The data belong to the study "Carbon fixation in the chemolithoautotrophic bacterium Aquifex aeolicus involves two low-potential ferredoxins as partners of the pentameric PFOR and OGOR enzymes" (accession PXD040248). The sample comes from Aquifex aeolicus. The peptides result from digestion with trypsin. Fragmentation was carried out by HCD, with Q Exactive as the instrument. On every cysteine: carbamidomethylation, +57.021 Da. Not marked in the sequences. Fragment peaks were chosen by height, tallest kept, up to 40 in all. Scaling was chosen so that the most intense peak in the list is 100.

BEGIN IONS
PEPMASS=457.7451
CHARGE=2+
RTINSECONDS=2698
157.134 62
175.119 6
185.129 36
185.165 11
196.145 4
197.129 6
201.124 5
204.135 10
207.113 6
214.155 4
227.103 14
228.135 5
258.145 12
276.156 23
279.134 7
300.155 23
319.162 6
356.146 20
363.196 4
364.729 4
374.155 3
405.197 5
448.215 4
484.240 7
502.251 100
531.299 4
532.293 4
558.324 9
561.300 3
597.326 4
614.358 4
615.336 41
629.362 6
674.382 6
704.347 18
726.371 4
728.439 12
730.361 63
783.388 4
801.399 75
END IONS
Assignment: IADLPEEK [0.99]
PTMs: none | Monoisotopic mass: 913.4757 Da | Mass error: -0.0 ppm | Cleavages seen: 6 of 7 | Protein: Chaperonin GroEL (groEL, O67943) | Position in protein: 525-532 | Protein's organism: Aquifex aeolicus | Order not fixed by the main ion series: E7-K8
Annotated peaks: {"y2+": 276.156, "y3+": 405.197, "y4+": 502.251, "y5+": 615.336, "y6+": 730.361, "y7+": 801.399, "b2+": 185.129, "b3+": 300.155, "y2-H2O+": 258.145, "y4-H2O+": 484.240, "y5-H2O+": 597.326, "y7-H2O+": 783.388, "a2+": 157.134, "int PE": 227.103, "int PEE": 356.146}